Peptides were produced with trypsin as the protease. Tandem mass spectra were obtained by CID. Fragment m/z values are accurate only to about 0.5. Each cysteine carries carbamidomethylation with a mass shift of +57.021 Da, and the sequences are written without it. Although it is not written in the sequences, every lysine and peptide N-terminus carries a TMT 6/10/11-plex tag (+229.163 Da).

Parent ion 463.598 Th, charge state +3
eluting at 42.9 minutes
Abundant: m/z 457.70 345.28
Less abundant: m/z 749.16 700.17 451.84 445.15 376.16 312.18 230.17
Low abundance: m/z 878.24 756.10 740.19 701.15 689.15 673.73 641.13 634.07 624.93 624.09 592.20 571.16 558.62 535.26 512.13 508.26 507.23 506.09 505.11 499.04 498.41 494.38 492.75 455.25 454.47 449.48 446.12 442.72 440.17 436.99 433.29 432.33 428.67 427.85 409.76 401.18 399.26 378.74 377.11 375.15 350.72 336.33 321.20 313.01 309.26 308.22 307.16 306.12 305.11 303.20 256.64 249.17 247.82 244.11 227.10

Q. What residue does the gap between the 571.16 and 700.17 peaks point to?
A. Difference 129.01, in line with glutamate (E) (residue mass 129.04).

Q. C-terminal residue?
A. K, lysine.

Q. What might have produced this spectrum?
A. NLNEPESK, probability 0.95

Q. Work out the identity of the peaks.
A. 345.28 [y4^2] | 350.72 [b4^2] | 376.16 [y1] | 377.11 [y1 M+1] | 409.76 [y5^2] | 445.15 [y2-H2O] | 457.70 [precursor-H2O^3] | 507.23 [b7^2] | 571.16 [b3] | 592.20 [y3] | 689.15 [y4] | 700.17 [b4] | 701.15 [b4 M+1]

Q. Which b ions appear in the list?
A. b3, b4 and b7.

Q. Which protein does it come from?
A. Serine/threonine-protein kinase MARK2 (Mark2, Q05512), residues 643 to 650.

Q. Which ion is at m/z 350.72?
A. m/z 350.72 is labelled b4^2, which refers to the first 4 residues (NLNE), charge 2+.

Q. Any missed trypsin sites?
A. No missed cleavages.